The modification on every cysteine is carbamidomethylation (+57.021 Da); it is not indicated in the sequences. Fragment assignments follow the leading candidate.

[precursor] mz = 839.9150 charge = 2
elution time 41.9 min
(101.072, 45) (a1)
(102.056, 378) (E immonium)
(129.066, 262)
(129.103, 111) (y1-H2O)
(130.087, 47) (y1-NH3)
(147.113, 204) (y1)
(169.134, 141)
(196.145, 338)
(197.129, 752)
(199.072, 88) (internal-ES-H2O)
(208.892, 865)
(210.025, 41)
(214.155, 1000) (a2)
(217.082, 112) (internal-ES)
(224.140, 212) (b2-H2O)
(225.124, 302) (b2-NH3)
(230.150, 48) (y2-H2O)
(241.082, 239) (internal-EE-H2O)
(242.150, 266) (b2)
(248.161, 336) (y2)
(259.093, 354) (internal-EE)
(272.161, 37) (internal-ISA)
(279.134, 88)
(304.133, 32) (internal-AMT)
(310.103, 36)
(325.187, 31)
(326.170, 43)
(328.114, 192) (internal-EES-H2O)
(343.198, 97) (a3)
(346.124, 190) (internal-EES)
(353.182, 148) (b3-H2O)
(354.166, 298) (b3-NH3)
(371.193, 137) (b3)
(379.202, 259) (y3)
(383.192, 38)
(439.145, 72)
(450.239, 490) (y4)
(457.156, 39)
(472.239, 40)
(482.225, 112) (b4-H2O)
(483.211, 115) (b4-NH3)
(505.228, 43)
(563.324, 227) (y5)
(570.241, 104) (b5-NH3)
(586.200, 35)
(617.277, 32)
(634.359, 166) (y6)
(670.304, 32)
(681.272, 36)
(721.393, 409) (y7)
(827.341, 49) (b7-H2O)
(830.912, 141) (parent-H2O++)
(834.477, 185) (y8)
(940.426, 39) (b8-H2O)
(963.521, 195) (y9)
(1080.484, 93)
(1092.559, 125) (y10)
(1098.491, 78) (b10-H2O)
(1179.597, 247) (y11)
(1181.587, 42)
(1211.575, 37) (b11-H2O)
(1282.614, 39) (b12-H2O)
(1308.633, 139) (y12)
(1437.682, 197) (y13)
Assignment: QIEESEEISAIAMTK, near certain
Elemental formula: C70H119N17O28S
Theoretical neutral mass: 1677.8131 Da
Error: +1.4 ppm
Matched intensity: 73%
Bond coverage: 13 of 14
Neutral mass: 1677.815 Da

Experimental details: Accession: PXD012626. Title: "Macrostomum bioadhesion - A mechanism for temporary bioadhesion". The specimen is from Macrostomum lignano. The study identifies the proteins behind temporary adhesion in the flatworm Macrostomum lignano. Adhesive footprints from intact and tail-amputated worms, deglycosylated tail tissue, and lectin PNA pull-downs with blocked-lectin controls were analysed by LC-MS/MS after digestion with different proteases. Proteolytic enzyme: trypsin. MS/MS on Q Exactive, fragmentation by HCD.